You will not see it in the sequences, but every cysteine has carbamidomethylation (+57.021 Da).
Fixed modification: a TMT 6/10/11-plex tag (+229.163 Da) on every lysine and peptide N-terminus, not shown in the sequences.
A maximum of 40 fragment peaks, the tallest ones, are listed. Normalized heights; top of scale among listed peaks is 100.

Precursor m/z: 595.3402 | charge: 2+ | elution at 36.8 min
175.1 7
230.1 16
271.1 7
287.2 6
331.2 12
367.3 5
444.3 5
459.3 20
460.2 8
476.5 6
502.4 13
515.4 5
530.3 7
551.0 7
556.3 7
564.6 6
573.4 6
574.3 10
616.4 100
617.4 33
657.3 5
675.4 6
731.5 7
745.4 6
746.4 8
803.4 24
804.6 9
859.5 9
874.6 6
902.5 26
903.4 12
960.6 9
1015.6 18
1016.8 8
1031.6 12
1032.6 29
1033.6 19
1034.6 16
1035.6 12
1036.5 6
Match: TQDTAGVLR (firm, 99%)
Chemical formula: C47[13C]4H89N14[15N]O17
Theoretical neutral mass: 1188.6665 Da
Precursor error: -0.6 ppm
Explained intensity: 65%
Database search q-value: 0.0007
Peak assignments:
* 175.1 = y1
* 271.1 = y2-NH3
* 331.2 = b1
* 444.3 = y4
* 459.3 = b2
* 460.2 = b2 isotope
* 515.4 = y5
* 556.3 = b3-H2O
* 574.3 = b3
* 616.4 = y6
* 617.4 = y6 isotope
* 657.3 = b4-H2O
* 675.4 = b4
* 731.5 = y7
* 746.4 = b5
* 803.4 = b6
* 804.6 = b6 isotope
* 859.5 = y8
* 874.6 = a7
* 902.5 = b7
* 903.4 = b7 isotope
* 1015.6 = b8

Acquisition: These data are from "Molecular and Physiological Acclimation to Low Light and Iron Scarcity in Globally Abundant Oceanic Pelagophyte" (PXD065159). Sample: Pelagomonas calceolata. Conditions of this sample: strain: CCMP1756; material: cells; medium: Aquil synthetic seawater; mixed conditions: iron replete, deplete and resupply at high and low light, day and night, plus pooled reference; fraction: 3. Enzyme: trypsin. Spectra from LTQ Orbitrap Velos, fragmentation method CID. The fragment scans are low resolution (about ±0.5 m/z).